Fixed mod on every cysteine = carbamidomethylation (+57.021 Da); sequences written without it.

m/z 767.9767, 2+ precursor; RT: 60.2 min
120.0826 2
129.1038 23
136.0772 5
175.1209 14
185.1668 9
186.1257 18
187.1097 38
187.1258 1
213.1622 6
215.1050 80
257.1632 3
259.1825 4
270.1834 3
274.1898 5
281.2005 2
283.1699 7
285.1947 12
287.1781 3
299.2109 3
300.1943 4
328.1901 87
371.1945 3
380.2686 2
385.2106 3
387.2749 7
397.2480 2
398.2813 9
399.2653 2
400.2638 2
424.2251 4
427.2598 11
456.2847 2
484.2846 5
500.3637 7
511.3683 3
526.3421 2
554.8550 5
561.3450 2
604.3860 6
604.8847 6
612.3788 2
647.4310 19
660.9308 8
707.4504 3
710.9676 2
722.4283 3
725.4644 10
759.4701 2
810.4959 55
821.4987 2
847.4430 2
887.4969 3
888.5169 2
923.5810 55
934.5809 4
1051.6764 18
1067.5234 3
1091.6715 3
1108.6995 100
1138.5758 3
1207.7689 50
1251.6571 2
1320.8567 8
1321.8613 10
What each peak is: 175.1209 y1, 274.1898 y2, 387.2749 y3, 500.3637 y4, 647.4310 y5, 810.4959 y6, 923.5810 y7, 1051.6764 y8, 526.3421 y8++, 1108.6995 y9, 554.8550 y9++, 1207.7689 y10, 604.3860 y10++, 1320.8567 y11, 660.9308 y11++, 215.1050 b2, 328.1901 b3, 427.2598 b4, 484.2846 b5, 612.3788 b6, 725.4644 b7, 257.1632 y2-NH3, 1091.6715 y9-NH3, 707.4504 b7-H2O, 187.1097 a2, 300.1943 a3, 399.2653 a4, 456.2847 a5, 759.4701 parent-NH3++, 185.1668 internal VI-CO, 186.1257 internal GK, 213.1622 internal VI, 270.1834 internal IVG, 285.1947 internal VGK, 299.2109 internal GKI, 398.2813 internal IVGK, 424.2251 internal IYF, 120.0826 immonium F, 136.0772 immonium Y, 604.8847 y10++ iso1, 1321.8613 y11 iso1
Top candidate: DVIVGKIYFLLVR
How sure: 99%
Lower-ranked matches: n/a
Intensity explained: 89%
Backbone bonds with an ion: 11 of 12

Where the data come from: This one is from Homo sapiens. Proteins were subjected to digestion with trypsin. Precursor fragmentation: HCD.